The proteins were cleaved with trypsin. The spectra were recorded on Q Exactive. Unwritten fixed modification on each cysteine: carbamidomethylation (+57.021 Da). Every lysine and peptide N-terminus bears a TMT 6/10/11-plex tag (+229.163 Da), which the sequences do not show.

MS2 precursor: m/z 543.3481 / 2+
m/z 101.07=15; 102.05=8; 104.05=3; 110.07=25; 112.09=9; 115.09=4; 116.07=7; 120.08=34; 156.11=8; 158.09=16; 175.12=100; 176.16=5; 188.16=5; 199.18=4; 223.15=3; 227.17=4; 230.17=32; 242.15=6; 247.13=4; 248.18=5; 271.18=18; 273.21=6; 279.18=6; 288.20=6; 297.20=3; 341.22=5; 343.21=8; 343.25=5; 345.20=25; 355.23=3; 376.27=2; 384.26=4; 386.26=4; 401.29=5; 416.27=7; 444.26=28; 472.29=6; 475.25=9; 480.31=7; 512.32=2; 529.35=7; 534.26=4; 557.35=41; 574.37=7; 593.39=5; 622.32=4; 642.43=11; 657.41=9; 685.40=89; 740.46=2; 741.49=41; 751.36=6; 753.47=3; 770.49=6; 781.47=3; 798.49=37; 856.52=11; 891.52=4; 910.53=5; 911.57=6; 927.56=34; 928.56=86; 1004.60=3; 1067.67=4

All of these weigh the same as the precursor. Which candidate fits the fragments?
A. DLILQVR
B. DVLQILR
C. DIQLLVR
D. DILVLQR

B
Totals of matched b and y ions: 4 for A, 12 for B, 4 for C and 5 for D.

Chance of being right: 99%
What each peak is:
101.07	imm Q
112.09	imm R-NH3
158.09	y1-NH3
175.12	y1
199.18	IL-CO internal
227.17	IL internal
230.17	cleaved tag
242.15	LQ internal
271.18	y2-NH3
288.20	y2
341.22	VLQ internal
345.20	b1
355.23	LQI internal
384.26	y3-NH3
401.29	y3
416.27	a2
444.26	b2
512.32	y4-NH3
529.35	y4
557.35	b3
642.43	y5
657.41	a4
685.40	b4
741.49	y6
770.49	a5
781.47	b5-NH3
798.49	b5
911.57	b6